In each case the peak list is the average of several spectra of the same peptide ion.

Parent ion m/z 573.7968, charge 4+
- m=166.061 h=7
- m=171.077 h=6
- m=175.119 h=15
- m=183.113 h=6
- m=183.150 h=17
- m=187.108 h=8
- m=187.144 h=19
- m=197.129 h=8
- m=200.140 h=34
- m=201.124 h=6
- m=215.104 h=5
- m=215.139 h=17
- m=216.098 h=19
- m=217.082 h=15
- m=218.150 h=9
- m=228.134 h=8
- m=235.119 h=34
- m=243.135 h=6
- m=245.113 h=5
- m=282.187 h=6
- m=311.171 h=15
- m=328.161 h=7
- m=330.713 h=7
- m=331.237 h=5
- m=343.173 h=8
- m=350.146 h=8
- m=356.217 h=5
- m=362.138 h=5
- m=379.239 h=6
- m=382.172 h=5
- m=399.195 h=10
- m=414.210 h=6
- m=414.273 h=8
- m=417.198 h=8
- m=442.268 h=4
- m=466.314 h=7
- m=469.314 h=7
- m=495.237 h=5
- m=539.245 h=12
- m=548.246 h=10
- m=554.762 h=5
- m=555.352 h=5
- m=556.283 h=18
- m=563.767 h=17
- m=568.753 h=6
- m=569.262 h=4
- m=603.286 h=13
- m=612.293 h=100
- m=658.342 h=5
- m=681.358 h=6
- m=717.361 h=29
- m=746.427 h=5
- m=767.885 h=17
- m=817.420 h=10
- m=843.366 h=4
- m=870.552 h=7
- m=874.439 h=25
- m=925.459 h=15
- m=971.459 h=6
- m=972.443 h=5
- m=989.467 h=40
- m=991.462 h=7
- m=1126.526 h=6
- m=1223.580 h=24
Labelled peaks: 215.14 [b2 +IT], 442.27 [b4 +NI], 658.34 [b6 +TD], 817.42 [b15^2], 197.13 [b2-18], 311.17 [b3-18], 187.14 [a2], 414.27 [a4]
Putative peptide: ITNITDVTPIPHNGC[+57.0215]R[+162.0528]PPK - tentative, 60%

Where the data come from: The sample under study is from Escherichia coli. The method of fragmentation was HCD.